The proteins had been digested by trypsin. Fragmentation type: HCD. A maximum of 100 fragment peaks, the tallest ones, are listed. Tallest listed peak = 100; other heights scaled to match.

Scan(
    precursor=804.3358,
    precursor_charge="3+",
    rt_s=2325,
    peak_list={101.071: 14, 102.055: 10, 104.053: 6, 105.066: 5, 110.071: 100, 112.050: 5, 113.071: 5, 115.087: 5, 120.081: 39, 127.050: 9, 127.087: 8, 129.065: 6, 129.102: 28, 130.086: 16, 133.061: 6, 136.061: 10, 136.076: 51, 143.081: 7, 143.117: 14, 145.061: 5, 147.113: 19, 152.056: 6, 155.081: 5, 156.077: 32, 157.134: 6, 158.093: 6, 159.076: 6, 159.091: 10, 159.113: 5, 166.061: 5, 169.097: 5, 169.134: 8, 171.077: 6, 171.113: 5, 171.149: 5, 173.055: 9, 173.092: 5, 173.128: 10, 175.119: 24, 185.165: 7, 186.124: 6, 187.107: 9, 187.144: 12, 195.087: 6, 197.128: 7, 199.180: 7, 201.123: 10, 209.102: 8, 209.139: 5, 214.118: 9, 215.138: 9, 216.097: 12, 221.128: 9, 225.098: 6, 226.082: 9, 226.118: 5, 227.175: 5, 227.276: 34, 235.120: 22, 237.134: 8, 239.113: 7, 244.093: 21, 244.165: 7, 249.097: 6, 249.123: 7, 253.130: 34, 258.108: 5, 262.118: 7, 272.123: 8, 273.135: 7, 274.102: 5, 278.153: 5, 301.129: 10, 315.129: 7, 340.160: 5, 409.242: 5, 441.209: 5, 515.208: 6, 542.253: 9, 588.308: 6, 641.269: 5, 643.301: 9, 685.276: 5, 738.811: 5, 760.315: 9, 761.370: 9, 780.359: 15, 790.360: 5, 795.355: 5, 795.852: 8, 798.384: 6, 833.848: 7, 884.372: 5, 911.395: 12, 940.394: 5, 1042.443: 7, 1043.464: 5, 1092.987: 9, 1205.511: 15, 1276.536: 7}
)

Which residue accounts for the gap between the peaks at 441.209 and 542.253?
The residue mass of threonine (T) is 101.048, which matches the gap of 101.044.

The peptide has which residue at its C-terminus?
Histidine (H).

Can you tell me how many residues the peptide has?
Residue count: 21.

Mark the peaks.
102.055 immonium E
104.053 immonium M
110.071 immonium H
120.081 immonium F
136.076 immonium Y
145.061 a2
156.077 y1
173.055 b2
235.120 y2-H2O
253.130 y2
272.123 b3
315.129 internal NEA
340.160 y3
441.209 y4
515.208 b5
542.253 y5
643.301 y6
760.315 y13++
780.359 y7
833.848 y14++
884.372 y15++
911.395 y8
940.394 y16-NH3++
1042.443 y9
1205.511 y10
1276.536 y11

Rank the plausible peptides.
GDVNEETFNEAYMMHTTTSPH
Match probability: 0.99